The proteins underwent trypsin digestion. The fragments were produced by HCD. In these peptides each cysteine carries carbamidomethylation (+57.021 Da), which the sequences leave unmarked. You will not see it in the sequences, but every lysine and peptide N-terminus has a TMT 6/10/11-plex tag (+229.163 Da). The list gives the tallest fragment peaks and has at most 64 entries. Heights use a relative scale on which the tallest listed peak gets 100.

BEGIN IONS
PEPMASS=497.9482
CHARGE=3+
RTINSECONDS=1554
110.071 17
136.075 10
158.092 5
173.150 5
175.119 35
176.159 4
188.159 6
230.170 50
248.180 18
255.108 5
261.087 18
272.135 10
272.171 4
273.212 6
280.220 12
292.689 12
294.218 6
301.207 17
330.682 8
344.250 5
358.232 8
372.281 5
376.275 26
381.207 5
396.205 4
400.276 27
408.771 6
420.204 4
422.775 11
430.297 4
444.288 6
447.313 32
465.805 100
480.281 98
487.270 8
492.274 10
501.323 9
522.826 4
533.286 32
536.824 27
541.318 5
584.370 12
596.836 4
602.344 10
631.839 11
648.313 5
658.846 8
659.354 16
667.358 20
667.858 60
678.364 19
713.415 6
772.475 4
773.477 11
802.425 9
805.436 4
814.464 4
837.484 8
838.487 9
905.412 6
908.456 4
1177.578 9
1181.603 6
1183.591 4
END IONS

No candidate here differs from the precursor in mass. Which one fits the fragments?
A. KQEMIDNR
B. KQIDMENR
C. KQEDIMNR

Answer: C, KQEDIMNR. Matches (b and y ions) = 7 for A, 5 for B and 9 for C.

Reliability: 99%
Annotation: {"y1": 175.119, "y3": 420.204, "y4": 533.286, "y5": 648.313, "y7": 905.412, "b1 2+": 294.218, "b4 2+": 480.281, "b5 2+": 536.824, "b6 2+": 602.344, "y1-NH3": 158.092, "y2-NH3": 272.135, "prec-NH3 3+": 492.274, "tag ion": 230.170}